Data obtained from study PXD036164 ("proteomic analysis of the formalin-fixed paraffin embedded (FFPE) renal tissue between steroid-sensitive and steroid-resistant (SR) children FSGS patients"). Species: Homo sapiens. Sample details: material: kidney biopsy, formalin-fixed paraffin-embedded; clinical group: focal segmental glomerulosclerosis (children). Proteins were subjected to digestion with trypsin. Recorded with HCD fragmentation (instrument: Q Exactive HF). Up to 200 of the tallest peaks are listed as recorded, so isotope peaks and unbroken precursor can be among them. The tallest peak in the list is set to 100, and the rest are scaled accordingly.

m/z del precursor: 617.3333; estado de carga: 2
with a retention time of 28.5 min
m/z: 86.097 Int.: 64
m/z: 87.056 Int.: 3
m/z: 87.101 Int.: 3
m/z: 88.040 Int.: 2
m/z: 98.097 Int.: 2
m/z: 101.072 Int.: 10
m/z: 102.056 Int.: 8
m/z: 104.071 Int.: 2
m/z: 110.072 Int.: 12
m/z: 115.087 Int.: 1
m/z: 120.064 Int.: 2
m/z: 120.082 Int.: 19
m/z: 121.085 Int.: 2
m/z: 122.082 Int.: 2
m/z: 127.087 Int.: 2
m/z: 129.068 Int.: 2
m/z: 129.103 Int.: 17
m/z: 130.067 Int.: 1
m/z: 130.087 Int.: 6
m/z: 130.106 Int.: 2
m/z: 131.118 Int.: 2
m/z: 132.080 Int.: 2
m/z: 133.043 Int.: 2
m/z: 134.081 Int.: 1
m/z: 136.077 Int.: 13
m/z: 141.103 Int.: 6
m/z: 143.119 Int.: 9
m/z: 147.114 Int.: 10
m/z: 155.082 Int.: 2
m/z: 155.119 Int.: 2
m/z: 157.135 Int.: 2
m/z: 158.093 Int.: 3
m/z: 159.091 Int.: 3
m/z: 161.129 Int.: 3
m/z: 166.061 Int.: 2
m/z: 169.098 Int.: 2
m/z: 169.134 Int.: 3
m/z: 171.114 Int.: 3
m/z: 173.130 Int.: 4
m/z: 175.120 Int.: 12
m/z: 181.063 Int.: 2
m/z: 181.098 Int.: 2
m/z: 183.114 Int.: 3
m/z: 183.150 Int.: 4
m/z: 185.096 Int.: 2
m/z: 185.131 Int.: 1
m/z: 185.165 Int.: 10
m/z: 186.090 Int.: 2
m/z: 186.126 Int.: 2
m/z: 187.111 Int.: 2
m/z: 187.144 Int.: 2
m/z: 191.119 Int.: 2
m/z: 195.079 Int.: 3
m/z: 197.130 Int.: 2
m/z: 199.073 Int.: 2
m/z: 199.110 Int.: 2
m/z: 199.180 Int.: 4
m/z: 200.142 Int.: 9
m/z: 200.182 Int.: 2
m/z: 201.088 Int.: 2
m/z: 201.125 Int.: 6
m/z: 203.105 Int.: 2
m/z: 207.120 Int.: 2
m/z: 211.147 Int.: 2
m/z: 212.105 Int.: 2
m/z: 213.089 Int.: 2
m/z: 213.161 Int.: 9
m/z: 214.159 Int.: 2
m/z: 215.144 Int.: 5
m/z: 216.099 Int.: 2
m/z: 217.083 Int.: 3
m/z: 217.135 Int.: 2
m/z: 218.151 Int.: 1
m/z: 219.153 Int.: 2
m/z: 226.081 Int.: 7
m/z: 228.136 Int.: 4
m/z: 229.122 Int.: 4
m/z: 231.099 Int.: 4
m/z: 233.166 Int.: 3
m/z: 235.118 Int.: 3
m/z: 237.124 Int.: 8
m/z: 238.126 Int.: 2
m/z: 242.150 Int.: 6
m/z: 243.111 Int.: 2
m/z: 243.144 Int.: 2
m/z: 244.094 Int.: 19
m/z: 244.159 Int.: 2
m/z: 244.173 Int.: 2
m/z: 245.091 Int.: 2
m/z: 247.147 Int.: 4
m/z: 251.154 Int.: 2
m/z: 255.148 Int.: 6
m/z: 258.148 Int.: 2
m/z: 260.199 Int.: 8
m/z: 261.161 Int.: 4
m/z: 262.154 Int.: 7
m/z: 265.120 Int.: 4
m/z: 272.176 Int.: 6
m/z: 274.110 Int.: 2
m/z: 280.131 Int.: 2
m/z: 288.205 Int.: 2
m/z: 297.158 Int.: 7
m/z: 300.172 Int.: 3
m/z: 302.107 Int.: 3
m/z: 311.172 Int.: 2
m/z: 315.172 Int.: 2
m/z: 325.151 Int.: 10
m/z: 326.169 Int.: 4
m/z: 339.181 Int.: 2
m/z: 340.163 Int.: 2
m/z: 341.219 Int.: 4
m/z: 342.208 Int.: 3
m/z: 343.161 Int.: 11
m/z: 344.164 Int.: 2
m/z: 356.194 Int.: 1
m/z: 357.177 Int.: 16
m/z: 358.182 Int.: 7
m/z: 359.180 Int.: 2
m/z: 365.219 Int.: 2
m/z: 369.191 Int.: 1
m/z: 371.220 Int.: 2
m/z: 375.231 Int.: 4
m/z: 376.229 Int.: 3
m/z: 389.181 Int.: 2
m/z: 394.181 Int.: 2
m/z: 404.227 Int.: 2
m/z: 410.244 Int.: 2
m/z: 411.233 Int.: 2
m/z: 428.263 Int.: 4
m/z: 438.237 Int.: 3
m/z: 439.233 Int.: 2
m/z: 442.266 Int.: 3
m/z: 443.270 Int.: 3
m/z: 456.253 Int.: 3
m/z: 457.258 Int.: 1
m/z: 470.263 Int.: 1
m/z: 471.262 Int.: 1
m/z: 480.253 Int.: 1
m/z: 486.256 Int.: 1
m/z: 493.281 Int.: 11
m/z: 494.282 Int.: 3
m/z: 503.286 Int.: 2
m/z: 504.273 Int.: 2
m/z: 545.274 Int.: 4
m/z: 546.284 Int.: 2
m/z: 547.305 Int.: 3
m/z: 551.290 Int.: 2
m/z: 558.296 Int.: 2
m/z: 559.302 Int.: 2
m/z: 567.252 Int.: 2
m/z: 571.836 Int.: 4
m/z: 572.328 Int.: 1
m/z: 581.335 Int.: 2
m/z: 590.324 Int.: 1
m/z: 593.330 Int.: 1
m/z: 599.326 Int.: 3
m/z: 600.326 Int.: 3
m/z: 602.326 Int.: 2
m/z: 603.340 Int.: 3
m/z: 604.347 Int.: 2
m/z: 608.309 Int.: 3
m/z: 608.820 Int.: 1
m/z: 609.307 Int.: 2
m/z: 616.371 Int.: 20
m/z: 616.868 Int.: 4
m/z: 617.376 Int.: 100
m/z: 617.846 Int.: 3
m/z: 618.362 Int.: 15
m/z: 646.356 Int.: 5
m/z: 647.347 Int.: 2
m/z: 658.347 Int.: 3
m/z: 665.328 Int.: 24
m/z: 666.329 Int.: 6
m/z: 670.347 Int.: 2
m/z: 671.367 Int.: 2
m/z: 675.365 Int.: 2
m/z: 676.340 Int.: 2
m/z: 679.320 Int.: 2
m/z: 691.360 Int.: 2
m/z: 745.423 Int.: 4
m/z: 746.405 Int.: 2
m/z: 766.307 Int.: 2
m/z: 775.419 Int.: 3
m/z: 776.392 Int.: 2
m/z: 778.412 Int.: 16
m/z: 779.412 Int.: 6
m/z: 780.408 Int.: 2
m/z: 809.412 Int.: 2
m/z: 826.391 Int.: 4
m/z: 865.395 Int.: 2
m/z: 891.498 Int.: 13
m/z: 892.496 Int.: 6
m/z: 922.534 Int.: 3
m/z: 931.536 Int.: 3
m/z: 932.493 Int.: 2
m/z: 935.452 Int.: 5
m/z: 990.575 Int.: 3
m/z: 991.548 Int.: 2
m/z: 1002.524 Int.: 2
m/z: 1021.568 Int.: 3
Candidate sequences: no reliable match
Observed mass: 1232.652 Da